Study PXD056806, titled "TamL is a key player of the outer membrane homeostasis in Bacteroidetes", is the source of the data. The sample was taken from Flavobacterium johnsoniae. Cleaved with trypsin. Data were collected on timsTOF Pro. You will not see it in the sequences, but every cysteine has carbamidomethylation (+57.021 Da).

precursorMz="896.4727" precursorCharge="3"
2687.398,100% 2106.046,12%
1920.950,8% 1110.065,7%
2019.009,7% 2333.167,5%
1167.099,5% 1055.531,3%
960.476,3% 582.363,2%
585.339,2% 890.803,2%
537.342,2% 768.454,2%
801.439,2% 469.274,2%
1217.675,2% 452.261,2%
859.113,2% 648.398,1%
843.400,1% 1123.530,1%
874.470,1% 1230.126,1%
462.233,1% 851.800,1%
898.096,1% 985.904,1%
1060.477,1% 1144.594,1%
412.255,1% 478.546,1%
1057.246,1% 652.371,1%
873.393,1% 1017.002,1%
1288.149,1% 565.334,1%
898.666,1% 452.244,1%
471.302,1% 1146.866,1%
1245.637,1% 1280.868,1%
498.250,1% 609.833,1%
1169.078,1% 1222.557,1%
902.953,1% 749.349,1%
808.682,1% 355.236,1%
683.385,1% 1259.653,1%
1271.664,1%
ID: IGALNLSVN[Deamidated]GNFSYIKNEITYIDK
Assignment confidence: 0.85
Alternatives: -
Modifications: deamidation on N9 | Precursor error: +4.0 ppm | Explained intensity: 73% | Backbone bonds with an ion: 7 of 23 | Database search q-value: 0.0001 | Observed mass: 2686.396 Da
Interpreted peaks:
- 498.25: y(8)²⁺
- 902.95: y(15)²⁺
- 960.48: y(16)²⁺
- 2019.01: y(17)
- 2106.05: y(18)
- 1110.07: y(19)²⁺
- 2333.17: y(20)
- 1167.10: y(20)²⁺
- 355.24: b(4)
- 469.27: b(5)
- 582.36: b(6)
- 768.45: b(8)
- 609.83: y(10)-H2O²⁺
- 452.24: b(5)-NH3
- 565.33: b(6)-NH3
- 652.37: b(7)-NH3
- 890.80: precursor-NH3³⁺
- 2687.40: precursor
- 412.26: internal ALNL